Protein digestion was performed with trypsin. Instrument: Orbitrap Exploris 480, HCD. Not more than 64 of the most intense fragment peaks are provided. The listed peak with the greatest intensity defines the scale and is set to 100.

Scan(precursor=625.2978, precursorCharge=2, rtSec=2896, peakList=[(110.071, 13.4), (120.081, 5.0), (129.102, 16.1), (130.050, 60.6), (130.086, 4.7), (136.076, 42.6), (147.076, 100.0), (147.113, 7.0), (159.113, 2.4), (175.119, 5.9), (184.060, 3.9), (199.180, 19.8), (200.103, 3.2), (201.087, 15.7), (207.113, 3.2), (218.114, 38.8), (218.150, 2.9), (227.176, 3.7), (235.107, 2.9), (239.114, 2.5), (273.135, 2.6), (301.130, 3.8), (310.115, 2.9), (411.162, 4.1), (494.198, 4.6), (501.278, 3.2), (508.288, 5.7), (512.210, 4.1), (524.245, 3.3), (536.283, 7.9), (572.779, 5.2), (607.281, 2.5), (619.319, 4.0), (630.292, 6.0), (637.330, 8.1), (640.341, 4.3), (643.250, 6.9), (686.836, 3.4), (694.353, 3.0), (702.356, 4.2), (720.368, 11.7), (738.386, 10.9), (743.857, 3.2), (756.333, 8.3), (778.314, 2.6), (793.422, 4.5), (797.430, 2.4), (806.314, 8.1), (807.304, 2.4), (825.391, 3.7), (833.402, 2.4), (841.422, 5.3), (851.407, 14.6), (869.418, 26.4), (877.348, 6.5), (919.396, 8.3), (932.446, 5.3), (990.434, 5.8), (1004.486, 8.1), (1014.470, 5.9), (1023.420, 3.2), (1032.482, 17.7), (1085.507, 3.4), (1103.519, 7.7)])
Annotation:
147.076: y1
218.114: y2
1023.420: y9
227.176: b2
536.283: b5
637.330: b6
869.418: b8
1032.482: b9
1103.519: b10
130.050: y1-NH3
200.103: y2-H2O
201.087: y2-NH3
619.319: b6-H2O
720.368: b7-H2O
851.407: b8-H2O
1014.470: b9-H2O
1085.507: b10-H2O
199.180: a2
508.288: a5
841.422: a8
1004.486: a9
207.113: YA-CO internal
235.107: YA internal
239.114: HT internal
310.115: GDH internal
411.162: GDHT internal
110.071: imm. H
136.076: imm. Y
Interpretation: IIGDHTTMYAQ, probability 98%
PTMs: none
Precursor mass error: +0.1 ppm
Matched intensity: 71%
Cleavages seen: 6 of 10
Precursor neutral mass: 1248.581 Da
Residues the ladder does not order: G3-H5, T7-M8